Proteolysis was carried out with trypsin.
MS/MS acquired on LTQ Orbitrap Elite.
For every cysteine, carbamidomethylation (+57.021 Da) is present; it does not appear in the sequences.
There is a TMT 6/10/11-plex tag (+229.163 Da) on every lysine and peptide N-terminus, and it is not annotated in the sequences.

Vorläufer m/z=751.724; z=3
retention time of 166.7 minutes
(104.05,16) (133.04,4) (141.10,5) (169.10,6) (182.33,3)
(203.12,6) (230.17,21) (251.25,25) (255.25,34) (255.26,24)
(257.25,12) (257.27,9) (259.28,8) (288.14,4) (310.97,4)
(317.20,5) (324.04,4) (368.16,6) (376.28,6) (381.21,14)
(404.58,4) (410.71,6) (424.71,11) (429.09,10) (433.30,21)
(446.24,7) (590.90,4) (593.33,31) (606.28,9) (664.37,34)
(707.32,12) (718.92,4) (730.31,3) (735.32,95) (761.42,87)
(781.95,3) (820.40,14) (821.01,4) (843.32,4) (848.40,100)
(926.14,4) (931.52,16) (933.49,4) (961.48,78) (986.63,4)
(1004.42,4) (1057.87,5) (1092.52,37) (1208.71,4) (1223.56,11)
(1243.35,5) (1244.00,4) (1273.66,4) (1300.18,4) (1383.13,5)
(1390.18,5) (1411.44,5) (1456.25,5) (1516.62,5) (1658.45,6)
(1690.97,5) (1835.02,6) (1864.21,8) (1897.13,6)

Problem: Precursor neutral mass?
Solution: 2252.150 Da = 3 × (m/z − 1.00728).

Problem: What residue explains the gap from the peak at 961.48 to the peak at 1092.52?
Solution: Peak-to-peak difference 131.04; matches methionine (M), residue mass 131.04.

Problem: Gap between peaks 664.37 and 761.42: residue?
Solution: A residue mass of 97.05, that of proline (P), matches the observed gap of 97.05.

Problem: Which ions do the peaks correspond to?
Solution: 376.28 = y1 +K; 433.30 = y2 +G; 593.33 = y3 +C; 664.37 = y4 +A; 761.42 = y5 +P; 381.21 = y5^2; 931.52 = y7 +GL; 317.20 = b1 +S; 446.24 = b2 +E; 606.28 = b3 +C; 735.32 = b4 +E; 848.40 = b5 +I; 961.48 = b6 +L; 1092.52 = b7 +M; 1223.56 = b8 +M; 707.32 = a4; 820.40 = a5; 933.49 = a6; 141.10 = PA-28 internal; 169.10 = PA internal; 288.14 = MVG internal; 104.05 = M immonium; 133.04 = C(cam) immonium; 230.17 = tag ion

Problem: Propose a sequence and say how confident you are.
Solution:
  SECEILMMVGLPACGK, firm, 99%

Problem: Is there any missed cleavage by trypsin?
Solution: None were missed.